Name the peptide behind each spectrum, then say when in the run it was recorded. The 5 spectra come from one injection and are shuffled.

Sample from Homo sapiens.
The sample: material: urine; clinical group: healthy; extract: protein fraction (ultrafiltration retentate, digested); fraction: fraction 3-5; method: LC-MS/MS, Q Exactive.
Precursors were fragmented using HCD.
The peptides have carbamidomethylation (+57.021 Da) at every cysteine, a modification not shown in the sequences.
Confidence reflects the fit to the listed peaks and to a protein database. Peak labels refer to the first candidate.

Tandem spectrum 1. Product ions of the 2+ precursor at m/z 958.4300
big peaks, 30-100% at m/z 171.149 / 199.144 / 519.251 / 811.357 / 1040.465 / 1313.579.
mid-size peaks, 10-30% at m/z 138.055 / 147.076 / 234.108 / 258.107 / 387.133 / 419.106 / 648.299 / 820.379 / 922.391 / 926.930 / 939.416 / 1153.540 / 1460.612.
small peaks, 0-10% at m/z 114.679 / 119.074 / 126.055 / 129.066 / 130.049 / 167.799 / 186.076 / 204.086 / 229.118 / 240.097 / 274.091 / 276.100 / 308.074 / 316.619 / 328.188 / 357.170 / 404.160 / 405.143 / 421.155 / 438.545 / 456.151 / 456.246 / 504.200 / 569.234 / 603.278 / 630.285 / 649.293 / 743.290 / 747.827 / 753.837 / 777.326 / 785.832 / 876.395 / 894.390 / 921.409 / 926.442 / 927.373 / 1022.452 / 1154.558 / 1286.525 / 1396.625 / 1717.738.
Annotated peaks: 147.076 -> y1+ +Q; 234.108 -> y2+ +S; 519.251 -> y4+ +RE; 648.299 -> y5+ +E; 811.357 -> y6+ +Y; 939.416 -> y7+ +Q; 1040.465 -> y8+ +T; 1153.540 -> y9+ +I; 1313.579 -> y10+ +C; 1460.612 -> y11+ +M(+15.99); 199.144 -> b2+ +VV; 328.188 -> b3+ +E; 456.246 -> b4+ +Q; 603.278 -> b5+ +M(+15.99); 876.395 -> b7+ +CI; 129.066 -> y1-H2O+; 130.049 -> y1-NH3+; 630.285 -> y5-H2O+; 921.409 -> y7-H2O+; 922.391 -> y7-NH3+; 1022.452 -> y8-H2O+; 785.832 -> y12-H2O++; 171.149 -> a2+; 229.118 -> internal VE; 240.097 -> internal EQ-H2O; 258.107 -> internal EQ; 276.100 -> internal QM(+15.99); 308.074 -> internal M(+15.99)C; 387.133 -> internal EQM(+15.99)-H2O; 405.143 -> internal EQM(+15.99); 421.155 -> internal M(+15.99)CI
Peptide: VVEQM(+15.99)CITQYERESQ (prob. 99%)
Eluted at 23.0 min

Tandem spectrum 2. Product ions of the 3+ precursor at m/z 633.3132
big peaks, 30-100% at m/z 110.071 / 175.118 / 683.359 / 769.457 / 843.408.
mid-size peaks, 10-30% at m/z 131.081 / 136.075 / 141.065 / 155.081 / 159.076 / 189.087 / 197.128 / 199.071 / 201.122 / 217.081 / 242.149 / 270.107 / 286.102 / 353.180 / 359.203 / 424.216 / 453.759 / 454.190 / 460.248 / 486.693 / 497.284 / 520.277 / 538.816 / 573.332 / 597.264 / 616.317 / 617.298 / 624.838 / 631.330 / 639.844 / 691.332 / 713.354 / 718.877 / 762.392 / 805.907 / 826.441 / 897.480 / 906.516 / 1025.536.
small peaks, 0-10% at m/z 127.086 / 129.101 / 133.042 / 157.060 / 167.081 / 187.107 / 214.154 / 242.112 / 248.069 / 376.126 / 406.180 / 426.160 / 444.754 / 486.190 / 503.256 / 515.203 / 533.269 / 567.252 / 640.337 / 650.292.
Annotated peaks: 175.118 -> y1+ +R; 359.203 -> y3+ +PS; 460.248 -> y4+ +T; 573.332 -> y5+ +I; 769.457 -> y7+ +PV; 906.516 -> y8+ +H; 453.759 -> y8++; 538.816 -> y10++ +GL; 639.844 -> y12++ +SD; 683.359 -> y13++ +S; 718.877 -> y14++ +A; 762.392 -> y15++ +S; 805.907 -> y16++ +S; 159.076 -> b2+ +AS; 444.754 -> y8-H2O++; 631.330 -> y12-NH3++; 141.065 -> b2-H2O+; 270.107 -> b3-H2O+; 515.203 -> b6-H2O+; 131.081 -> a2+; 189.087 -> internal SE-CO; 197.128 -> internal PV; 199.071 -> internal SE-H2O; 217.081 -> internal SE; 110.071 -> imm. H
Peptide: ASESSASSDGLHPVITPSR (prob. 99%)
Likely also present: QLQALSEPQPR (2+, m/z 633.84): 242.149 -> b2+; 497.284 -> y4+; 713.354 -> y6+; 826.441 -> y7+; 897.480 -> y8+; 1025.536 -> y9+
Eluted at 22.5 min

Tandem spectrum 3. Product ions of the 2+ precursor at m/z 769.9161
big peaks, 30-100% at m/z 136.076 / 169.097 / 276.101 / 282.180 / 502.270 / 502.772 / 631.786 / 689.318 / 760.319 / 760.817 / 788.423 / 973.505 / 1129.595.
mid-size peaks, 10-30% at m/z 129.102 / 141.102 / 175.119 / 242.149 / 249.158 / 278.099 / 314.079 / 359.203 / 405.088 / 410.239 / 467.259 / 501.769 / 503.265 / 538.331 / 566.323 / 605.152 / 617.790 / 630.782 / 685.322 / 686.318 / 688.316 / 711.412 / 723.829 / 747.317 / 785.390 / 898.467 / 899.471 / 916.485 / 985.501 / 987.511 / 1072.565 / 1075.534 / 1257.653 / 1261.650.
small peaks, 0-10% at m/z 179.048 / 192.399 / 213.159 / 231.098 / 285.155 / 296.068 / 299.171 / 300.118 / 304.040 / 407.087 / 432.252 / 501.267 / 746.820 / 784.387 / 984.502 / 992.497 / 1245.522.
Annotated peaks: 175.119 -> y1+ +R; 432.252 -> y4+ +GSI; 788.423 -> y8+; 916.485 -> y9+ +Q; 973.505 -> y10+ +G; 1072.565 -> y11+ +V; 1129.595 -> y12+ +G; 1257.653 -> y13+ +Q; 169.097 -> b2+ +PA; 282.180 -> b3+ +L; 410.239 -> b4+ +Q; 467.259 -> b5+ +G; 566.323 -> b6+ +V; 898.467 -> y9-H2O+; 141.102 -> a2+; 538.331 -> a6+; 242.149 -> internal LQ; 285.155 -> internal QGV; 299.171 -> internal LQG
Peptide: PALQGVGQPTGTGSIR (prob. 99%)
Eluted at 23.5 min

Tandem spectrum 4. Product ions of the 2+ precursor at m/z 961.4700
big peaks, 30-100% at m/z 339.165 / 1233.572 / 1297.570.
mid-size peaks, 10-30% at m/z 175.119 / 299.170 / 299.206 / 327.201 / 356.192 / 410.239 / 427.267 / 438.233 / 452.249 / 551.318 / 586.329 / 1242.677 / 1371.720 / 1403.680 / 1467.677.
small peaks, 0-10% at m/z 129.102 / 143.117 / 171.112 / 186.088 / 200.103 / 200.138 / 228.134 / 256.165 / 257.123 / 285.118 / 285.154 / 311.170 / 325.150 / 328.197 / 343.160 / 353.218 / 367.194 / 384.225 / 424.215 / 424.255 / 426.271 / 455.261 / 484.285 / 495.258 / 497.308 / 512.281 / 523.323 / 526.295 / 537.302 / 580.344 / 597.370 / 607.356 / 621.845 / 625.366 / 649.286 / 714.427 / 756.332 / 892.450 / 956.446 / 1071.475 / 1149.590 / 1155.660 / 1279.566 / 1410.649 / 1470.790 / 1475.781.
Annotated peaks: 175.119 -> y1+ +R; 756.332 -> y6+; 956.446 -> y8+ +SI; 1071.475 -> y9+ +D; 1297.570 -> y11+ +PE; 649.286 -> y11++; 1410.649 -> y12+ +I; 1467.677 -> y13+ +G; 171.112 -> b2+ +VA; 299.170 -> b3+ +Q; 356.192 -> b4+ +G; 455.261 -> b5+ +V; 512.281 -> b6+ +G; 625.366 -> b7+ +I; 892.450 -> y8-CH4SO+; 1233.572 -> y11-CH4SO+; 1279.566 -> y11-H2O+; 1403.680 -> y13-CH4SO+; 339.165 -> b4-NH3+; 438.233 -> b5-NH3+; 495.258 -> b6-NH3+; 607.356 -> b7-H2O+; 143.117 -> a2+; 328.197 -> a4+; 427.267 -> a5+; 484.285 -> a6+; 597.370 -> a7+; 186.088 -> internal QG; 200.103 -> internal AQ; 257.123 -> internal AQG; 285.154 -> internal QGV; 327.201 -> internal GVGI
Peptide: VAQGVGIPEDSIFTM(+15.99)ADR (prob. 99%)
Eluted at 35.1 min

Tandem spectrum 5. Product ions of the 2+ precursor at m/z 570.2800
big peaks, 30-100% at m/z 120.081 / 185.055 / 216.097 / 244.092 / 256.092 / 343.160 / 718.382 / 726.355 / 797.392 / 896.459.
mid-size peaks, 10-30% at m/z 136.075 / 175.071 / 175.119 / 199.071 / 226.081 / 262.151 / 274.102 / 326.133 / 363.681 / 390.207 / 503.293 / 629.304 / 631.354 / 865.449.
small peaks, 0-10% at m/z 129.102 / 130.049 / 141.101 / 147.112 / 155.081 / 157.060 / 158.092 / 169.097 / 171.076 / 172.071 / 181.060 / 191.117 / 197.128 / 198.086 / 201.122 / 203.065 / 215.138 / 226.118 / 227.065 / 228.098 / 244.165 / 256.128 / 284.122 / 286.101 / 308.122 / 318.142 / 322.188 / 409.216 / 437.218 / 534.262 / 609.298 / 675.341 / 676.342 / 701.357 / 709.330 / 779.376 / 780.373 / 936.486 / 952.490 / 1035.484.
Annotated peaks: 175.119 -> y1+ +R; 262.151 -> y2+ +S; 409.216 -> y3+ +F; 629.304 -> y5+ +GY; 726.355 -> y6+ +P; 363.681 -> y6++; 797.392 -> y7+ +A; 896.459 -> y8+ +V; 244.092 -> b2+ +NE; 343.160 -> b3+ +V; 158.092 -> y1-NH3+; 709.330 -> y6-NH3+; 779.376 -> y7-H2O+; 226.081 -> b2-H2O+; 227.065 -> b2-NH3+; 326.133 -> b3-NH3+; 216.097 -> a2+; 141.101 -> internal AP-CO; 155.081 -> internal PG; 169.097 -> internal AP; 226.118 -> internal APG; 318.142 -> internal PGY; 120.081 -> imm. F; 136.075 -> imm. Y
Peptide: NEVAPGYFSR (prob. 99%)
Eluted at 24.2 min